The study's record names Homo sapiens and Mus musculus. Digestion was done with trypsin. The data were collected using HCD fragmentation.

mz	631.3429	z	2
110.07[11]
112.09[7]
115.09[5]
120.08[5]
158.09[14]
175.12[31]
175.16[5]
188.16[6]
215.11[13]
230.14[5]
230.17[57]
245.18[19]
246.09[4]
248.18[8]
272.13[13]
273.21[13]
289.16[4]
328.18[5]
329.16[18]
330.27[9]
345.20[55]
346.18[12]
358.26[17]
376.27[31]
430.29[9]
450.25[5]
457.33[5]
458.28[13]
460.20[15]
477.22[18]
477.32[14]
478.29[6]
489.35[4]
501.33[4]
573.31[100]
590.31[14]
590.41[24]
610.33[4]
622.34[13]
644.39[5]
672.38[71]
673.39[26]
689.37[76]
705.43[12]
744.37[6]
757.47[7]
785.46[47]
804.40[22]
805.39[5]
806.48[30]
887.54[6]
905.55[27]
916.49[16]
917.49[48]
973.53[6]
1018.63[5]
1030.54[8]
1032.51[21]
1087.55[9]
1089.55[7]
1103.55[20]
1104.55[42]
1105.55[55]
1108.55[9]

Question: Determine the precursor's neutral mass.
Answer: 1260.671 Da, from (m/z − 1.00728) × 2.

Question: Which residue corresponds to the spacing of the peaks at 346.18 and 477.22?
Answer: The residue matching the gap of 131.04 is methionine (M), residue mass 131.04.

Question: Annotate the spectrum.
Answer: y1 +R (175.12); y3 +GG (289.16); y4 +G (346.18); y5 +M (477.22); y6 +I (590.31); y7 +V (689.37); y8 +D (804.40); y9 +I (917.49); b1 +[TMT6plex]-D (345.20); b2 +I (458.28); b3 +D (573.31); b4 +V (672.38); b5 +I (785.46); b6 +M (916.49); b8 +GG (1030.54); y1-17 (158.09); y2-17 (215.11); y3-17 (272.13); y4-17 (329.16); y5-17 (460.20); y9-18^2+ (450.25); a2 (430.29); a5 (757.47); parent-18^2+ (622.34); int MGG (246.09); int IDV (328.18); immonium R-17 (112.09); cleaved tag (230.17)

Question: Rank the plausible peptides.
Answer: [TMT6plex]-DIDVIMGGGR
Confidence: 99%